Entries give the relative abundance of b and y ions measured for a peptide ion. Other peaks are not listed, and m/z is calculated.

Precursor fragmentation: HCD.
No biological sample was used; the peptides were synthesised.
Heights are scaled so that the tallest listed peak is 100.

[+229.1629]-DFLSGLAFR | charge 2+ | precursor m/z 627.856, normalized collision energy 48
175.119 <91> = y1
322.187 <13> = y2
345.197 <100> = b1
393.224 <9> = y3
492.266 <75> = b2
506.309 <4> = y4
563.330 <11> = y5
605.350 <35> = b3
650.362 <13> = y6
692.382 <33> = b4
749.403 <91> = b5
763.446 <6> = y7
862.487 <19> = b6
910.515 <30> = y8
933.524 <3> = b7

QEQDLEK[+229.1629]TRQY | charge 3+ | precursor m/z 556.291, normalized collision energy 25
182.081 <27> = y1
258.108 <18> = b2
462.777 <45> = y5(2+)
466.241 <18> = y3
527.298 <100> = y6(2+)
567.289 <18> = y4
583.840 <36> = y7(2+)
641.354 <82> = y8(2+)
705.383 <64> = y9(2+)
769.904 <9> = y10(2+)

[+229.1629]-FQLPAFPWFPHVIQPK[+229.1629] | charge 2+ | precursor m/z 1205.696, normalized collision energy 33
376.276 <11> = y1
377.239 <18> = b1
473.328 <100> = y2
505.297 <66> = b2
601.387 <21> = y3
618.381 <92> = b3
714.471 <26> = y4
739.430 <6> = y10(2+)
786.471 <30> = b5
799.430 <13> = b11(2+)
812.964 <4> = y11(2+)
813.540 <10> = y5
848.964 <11> = b12(2+)
897.009 <14> = y13(2+)
933.540 <72> = b6
950.598 <6> = y6
953.551 <5> = y14(2+)
969.535 <13> = b14(2+)
1030.592 <3> = b7
1047.651 <47> = y7
1194.720 <7> = y8
1216.672 <9> = b8
1363.740 <16> = b9
1380.799 <2> = y9
1477.852 <18> = y10
1624.920 <3> = y11
1696.920 <3> = b12
1793.010 <7> = y13

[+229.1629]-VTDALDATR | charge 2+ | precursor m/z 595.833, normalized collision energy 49
175.119 <94> = y1
276.167 <11> = y2
329.239 <32> = b1
347.204 <89> = y3
430.286 <12> = b2
462.231 <11> = y4
545.313 <100> = b3
616.350 <49> = b4
646.352 <31> = y6
729.434 <9> = b5
761.379 <4> = y7
844.461 <24> = b6
862.427 <3> = y8

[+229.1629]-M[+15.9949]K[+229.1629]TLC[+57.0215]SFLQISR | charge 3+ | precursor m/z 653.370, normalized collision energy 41
175.119 <100> = y1
262.151 <24> = y2
367.735 <3> = b2(2+)
375.235 <17> = y3
377.206 <3> = b1
418.259 <8> = b3(2+)
474.801 <8> = b4(2+)
503.294 <26> = y4
554.817 <8> = b5(2+)
562.300 <1> = y9(2+)
598.333 <21> = b6(2+)
616.378 <29> = y5
671.867 <22> = b7(2+)
728.409 <8> = b8(2+)
763.446 <24> = y6
791.453 <53> = y11(2+)
792.438 <13> = b9(2+)
848.980 <4> = b10(2+)
850.478 <42> = y7
1010.509 <58> = y8
1123.593 <51> = y9
1224.641 <29> = y10
1583.869 <18> = b9

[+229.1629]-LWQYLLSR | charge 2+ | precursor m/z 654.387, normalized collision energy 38
175.119 <89> = y1
262.151 <15> = y2
343.254 <100> = b1
375.235 <12> = y3
488.319 <9> = y4
529.334 <24> = b2
651.382 <18> = y5
657.392 <75> = b3
779.441 <20> = y6
820.456 <58> = b4
933.540 <40> = b5
965.520 <53> = y7
1046.624 <11> = b6